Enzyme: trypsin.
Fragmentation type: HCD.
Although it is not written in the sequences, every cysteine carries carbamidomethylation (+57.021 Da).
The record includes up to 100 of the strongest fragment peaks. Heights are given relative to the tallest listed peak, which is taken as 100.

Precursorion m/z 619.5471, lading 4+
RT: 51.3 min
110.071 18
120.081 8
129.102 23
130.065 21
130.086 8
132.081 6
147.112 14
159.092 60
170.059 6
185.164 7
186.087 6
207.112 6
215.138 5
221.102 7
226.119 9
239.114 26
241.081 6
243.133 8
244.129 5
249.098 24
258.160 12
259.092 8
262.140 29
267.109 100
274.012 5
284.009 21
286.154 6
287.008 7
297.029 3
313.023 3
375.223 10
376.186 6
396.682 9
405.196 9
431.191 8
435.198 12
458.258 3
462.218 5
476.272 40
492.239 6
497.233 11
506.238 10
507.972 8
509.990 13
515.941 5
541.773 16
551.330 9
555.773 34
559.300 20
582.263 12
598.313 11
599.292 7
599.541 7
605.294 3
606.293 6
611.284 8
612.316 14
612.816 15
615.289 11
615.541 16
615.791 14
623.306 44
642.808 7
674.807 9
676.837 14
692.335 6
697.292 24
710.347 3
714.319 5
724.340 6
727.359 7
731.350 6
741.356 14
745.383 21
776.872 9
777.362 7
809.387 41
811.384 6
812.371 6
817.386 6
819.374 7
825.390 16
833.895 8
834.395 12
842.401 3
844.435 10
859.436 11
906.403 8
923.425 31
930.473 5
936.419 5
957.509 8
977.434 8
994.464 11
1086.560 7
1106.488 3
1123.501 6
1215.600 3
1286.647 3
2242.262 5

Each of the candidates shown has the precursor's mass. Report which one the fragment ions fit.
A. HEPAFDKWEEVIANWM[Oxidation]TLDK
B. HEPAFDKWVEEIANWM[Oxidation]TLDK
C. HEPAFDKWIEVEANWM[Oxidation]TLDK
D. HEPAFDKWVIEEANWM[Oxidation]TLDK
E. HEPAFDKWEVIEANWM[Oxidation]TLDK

Answer: D
b and y ions matched: 19 for A, 20 for B, 21 for C, 23 for D and 21 for E.

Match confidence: confident, 99%
Fragment matches: 110.071 is imm(H) | 120.081 is imm(F) | 129.102 is y1-H2O | 130.086 is y1-NH3 | 147.112 is y1 | 159.092 is imm(W) | 186.087 is int. AN | 215.138 is int. TL | 239.114 is a2 | 241.081 is int. EE-H2O | 243.133 is int. IE | 244.129 is y2-H2O | 249.098 is b2-H2O | 258.160 is int. WV-CO | 259.092 is int. EE | 262.140 is y2 | 267.109 is b2 | 286.154 is int. WV | 375.223 is y3 | 396.682 is y6-NH3²⁺ | 405.196 is y6²⁺ | 431.191 is int. PAFD | 435.198 is b4 | 458.258 is y4-H2O | 462.218 is y7²⁺ | 476.272 is y4 | 497.233 is b8-H2O²⁺ | 506.238 is b8²⁺ | 555.773 is b9²⁺ | 582.263 is b5 | 605.294 is y5-H2O | 612.316 is b10²⁺ | 612.816 is b10²⁺ M+1 | 615.289 is precursor-NH3⁴⁺ | 615.541 is precursor-NH3⁴⁺ M+1 | 615.791 is precursor-NH3⁴⁺ M+2 | 623.306 is y5 | 674.807 is y11-NH3²⁺ | 676.837 is b11²⁺ | 697.292 is b6 | 724.340 is y12-NH3²⁺ | 741.356 is b12²⁺ | 745.383 is y6-CH4SO | 776.872 is b13²⁺ | 809.387 is y6 | 817.386 is y13-NH3²⁺ | 825.390 is b7 | 833.895 is b14²⁺ | 834.395 is b14²⁺ M+1 | 859.436 is y7-CH4SO | 906.403 is y7-NH3 | 923.425 is y7 | 930.473 is y8-CH4SO | 977.434 is y8-NH3 | 994.464 is y8 | 1106.488 is y9-NH3 | 1123.501 is y9